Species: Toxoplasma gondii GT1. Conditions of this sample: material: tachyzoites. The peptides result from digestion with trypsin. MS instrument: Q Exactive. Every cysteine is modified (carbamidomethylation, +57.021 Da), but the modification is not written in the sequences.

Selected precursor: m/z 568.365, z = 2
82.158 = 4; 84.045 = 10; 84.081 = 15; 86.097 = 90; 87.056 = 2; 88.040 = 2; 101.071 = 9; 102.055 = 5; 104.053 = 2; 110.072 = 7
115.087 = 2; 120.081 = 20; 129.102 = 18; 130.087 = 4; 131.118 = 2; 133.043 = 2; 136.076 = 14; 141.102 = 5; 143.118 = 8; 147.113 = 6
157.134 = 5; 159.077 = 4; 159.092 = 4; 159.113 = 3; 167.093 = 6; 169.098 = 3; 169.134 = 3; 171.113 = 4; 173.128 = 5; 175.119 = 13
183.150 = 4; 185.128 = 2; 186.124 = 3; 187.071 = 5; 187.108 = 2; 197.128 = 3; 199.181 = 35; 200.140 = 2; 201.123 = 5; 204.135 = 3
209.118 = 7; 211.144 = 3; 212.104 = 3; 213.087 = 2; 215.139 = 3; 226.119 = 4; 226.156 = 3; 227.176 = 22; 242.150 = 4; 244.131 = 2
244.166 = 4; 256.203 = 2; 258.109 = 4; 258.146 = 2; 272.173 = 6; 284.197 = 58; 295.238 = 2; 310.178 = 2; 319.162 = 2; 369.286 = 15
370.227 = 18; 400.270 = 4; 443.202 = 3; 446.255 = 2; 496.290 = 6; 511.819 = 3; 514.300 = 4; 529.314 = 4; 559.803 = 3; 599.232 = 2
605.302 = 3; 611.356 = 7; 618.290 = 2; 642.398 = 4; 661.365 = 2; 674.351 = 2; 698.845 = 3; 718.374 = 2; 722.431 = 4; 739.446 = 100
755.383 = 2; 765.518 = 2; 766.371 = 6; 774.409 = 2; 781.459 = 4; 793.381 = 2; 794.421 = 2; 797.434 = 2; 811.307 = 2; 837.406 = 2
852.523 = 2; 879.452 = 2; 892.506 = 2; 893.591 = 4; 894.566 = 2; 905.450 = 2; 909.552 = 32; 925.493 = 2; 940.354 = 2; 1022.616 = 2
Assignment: ILGLPIERPK
Posterior probability: 0.99
Theoretical neutral mass: 1134.7125 Da | Intensity explained: 62% | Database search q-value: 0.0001 | Source protein: Citrate synthase (TGGT1_268890, S7V4M3) | Residues: 534-543 | Neutral mass: 1134.715 Da
What each peak is:
- immonium E-H2O, 84.045
- immonium K-NH3, 84.081
- immonium L/I, 86.097
- immonium E, 102.055
- y1-H2O, 129.102
- y1-NH3, 130.087
- internal-LG-CO, 143.118
- y1, 147.113
- internal-LG, 171.113
- internal-LP-CO, 183.150
- a2, 199.181
- internal-LP, 211.144
- y2-H2O, 226.156
- b2, 227.176
- y2, 244.166
- a3, 256.203
- b3, 284.197
- y6²⁺, 370.227
- y3, 400.270
- internal-PIER, 496.290
- y9²⁺, 511.819
- y4, 529.314
- y5, 642.398
- y6, 739.446
- y7, 852.523
- y8, 909.552